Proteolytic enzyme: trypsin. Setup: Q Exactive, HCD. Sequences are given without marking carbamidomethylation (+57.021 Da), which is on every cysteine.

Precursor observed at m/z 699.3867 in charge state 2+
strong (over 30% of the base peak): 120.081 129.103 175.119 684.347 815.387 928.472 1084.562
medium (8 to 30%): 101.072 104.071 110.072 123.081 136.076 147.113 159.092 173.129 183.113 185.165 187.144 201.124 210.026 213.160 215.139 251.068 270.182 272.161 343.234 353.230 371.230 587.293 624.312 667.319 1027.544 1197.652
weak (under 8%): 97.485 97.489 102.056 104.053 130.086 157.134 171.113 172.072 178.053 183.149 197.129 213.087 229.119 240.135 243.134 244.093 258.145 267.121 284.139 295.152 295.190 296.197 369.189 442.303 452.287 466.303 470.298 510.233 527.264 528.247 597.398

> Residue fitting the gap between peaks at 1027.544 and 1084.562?
For a gap of 57.018, the match is glycine (G), with residue mass 57.021.

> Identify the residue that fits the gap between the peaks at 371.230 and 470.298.
The interval measures 99.068 and matches valine (V), residue mass 99.068.

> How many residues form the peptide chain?
Length: 12 residues.

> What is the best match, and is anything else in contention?
VTIGVLMPPWER (prob. 99%)

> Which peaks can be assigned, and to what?
imm(E) 102.056, imm(M) 104.053, imm(W) 159.092, IG internal 171.113, a2 173.129, y1 175.119, b2-H2O 183.113, VL-CO internal 185.165, TI-CO internal 187.144, TI-H2O internal 197.129, b2 201.124, VL internal 213.160, TI internal 215.139, IGV internal 270.182, TIG internal 272.161, PW internal 284.139, b3-H2O 296.197, a4 343.234, b4 371.230, a5 442.303, b5-H2O 452.287, b5 470.298, PPWE internal 510.233, y4 587.293, y5-NH3 667.319, y5 684.347, y6 815.387, y7 928.472, y8 1027.544, y9 1084.562, y10 1197.652

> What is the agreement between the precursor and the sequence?
We calculate m/z 699.3841, so the error is +3.7 ppm.